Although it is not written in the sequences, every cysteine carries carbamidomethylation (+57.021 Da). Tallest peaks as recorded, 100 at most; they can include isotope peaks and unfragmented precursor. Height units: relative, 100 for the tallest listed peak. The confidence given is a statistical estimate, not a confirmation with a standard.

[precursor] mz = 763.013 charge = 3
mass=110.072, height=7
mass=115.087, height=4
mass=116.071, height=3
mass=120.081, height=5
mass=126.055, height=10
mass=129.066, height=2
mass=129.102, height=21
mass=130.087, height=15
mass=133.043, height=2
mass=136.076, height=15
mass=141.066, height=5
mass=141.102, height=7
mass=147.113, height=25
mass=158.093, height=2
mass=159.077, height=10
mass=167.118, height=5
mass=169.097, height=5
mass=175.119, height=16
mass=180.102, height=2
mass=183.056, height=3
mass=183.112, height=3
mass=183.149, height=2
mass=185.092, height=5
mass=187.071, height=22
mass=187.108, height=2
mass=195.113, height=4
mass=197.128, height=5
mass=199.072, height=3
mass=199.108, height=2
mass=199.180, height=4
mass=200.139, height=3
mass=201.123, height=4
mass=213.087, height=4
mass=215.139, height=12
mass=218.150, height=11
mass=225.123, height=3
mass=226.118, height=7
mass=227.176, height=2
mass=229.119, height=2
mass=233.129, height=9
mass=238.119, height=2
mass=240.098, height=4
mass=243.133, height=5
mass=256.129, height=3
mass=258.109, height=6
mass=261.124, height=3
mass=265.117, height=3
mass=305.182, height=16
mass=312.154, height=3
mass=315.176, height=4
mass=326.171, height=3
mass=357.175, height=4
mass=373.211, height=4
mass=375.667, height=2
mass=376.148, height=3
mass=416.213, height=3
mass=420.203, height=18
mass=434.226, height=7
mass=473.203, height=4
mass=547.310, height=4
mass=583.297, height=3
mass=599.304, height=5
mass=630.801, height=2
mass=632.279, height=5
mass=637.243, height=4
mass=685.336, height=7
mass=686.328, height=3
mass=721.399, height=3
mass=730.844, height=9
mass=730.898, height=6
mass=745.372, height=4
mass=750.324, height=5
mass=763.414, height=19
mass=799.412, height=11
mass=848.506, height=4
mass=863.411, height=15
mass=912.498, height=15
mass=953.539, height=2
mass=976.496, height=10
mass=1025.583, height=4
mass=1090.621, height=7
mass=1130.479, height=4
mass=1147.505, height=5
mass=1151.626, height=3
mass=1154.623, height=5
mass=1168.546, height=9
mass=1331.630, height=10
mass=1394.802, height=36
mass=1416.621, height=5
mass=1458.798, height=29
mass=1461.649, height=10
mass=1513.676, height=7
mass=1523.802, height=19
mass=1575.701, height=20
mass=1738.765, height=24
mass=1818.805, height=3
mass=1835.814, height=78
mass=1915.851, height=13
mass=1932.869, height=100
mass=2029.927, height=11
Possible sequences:
- GEAPPPYDEAIAQCRPDNMR (0.99)
PTMs: only the fixed ones
Chemical formula: C95H147N29O33S2
Theoretical neutral mass: 2286.0158 Da
Bond coverage: 13 of 19
Neutral mass: 2286.017 Da
Fragment matches: [(175.119, "y1"), (420.203, "y3"), (632.279, "y5"), (1147.505, "y9"), (630.801, "y10²⁺"), (1331.630, "y11"), (730.844, "y12²⁺"), (1575.701, "y13"), (1738.765, "y14"), (1835.814, "y15"), (1932.869, "y16"), (2029.927, "y17"), (187.071, "b2"), (258.109, "b3"), (158.093, "y1-NH3"), (1130.479, "y9-NH3"), (1818.805, "y15-NH3"), (1915.851, "y16-NH3"), (240.098, "b3-H2O"), (159.077, "a2"), (141.102, "int. AP-CO"), (167.118, "int. PP-CO"), (169.097, "int. AP"), (185.092, "int. PD-CO"), (195.113, "int. PP"), (213.087, "int. PD"), (233.129, "int. PY-CO"), (261.124, "int. PY"), (376.148, "int. PYD"), (473.203, "int. PPYD"), (133.043, "C(cam) immonium"), (136.076, "Y immonium")]

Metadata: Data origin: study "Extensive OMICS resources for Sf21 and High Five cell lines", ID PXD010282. The study's record names Spodoptera frugiperda and Trichoplusia ni. Conditions of this sample: strain: Sf21; material: cells; extract: tryptic peptides, high pH reversed-phase prefractionated; method: MaxQuant Andromeda peak list, HCD FTMS. Cleavage enzyme: trypsin. The peak lists were processed by MaxQuant, which moves fragments of known charge to their 1+ m/z.